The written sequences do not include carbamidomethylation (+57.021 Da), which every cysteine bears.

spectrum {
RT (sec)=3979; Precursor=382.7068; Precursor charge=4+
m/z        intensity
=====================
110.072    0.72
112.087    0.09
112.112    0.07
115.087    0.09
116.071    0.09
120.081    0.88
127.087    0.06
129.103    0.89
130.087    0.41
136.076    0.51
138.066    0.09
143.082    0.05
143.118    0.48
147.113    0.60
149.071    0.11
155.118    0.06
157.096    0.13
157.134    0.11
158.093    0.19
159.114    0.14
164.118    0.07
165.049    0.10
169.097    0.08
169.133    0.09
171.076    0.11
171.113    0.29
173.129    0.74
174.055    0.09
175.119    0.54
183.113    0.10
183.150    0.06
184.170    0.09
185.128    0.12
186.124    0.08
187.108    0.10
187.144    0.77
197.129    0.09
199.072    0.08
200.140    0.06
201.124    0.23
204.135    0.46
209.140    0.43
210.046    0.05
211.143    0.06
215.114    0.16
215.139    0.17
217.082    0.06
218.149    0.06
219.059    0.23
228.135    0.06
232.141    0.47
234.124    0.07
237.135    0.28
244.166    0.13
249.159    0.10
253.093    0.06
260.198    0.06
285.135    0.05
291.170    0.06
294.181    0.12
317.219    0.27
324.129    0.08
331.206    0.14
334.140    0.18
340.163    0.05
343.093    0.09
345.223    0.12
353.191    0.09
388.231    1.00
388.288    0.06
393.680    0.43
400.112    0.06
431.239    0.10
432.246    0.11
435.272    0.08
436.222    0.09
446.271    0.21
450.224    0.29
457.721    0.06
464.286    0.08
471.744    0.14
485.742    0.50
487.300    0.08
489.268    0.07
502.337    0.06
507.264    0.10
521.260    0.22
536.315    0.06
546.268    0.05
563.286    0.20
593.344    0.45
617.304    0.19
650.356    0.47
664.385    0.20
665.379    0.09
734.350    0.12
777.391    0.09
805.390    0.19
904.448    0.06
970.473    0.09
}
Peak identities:
- y1 +R, 175.12
- y2 +G, 232.14
- y3 +V, 331.21
- y4 +G, 388.23
- y5 +V, 487.30
- b2 +HV, 237.14
- b6^2, 393.68
- b7^2 +L, 450.22
- b8 +A, 970.47
- b8^2, 485.74
- b9^2 +A, 521.26
- y1-NH3, 158.09
- y2-NH3, 215.11
- a2, 209.14
- internal-AVG, 228.14
- immonium H, 110.07
- immonium R-NH3, 112.09
- immonium Y, 136.08
Sequence: HVYDRDLAAVGVGR
Chance of being right: 99%
Modifications: none
Chemical formula: C66H106N22O20
Calculated monoisotopic mass: 1526.7954 Da
Precursor mass error: +1.8 ppm
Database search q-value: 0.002
Protein match: Cytochrome b-c1 complex subunit 1, mitochondrial (ucr-1, P98080)
Order not fixed by the main ion series: H1-V2, Y3-D6

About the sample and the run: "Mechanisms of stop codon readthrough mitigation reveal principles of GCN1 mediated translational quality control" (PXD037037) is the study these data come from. Species in the dataset: Caenorhabditis elegans and Homo sapiens. Protease for the digest: trypsin. Setup: Q Exactive HF, HCD.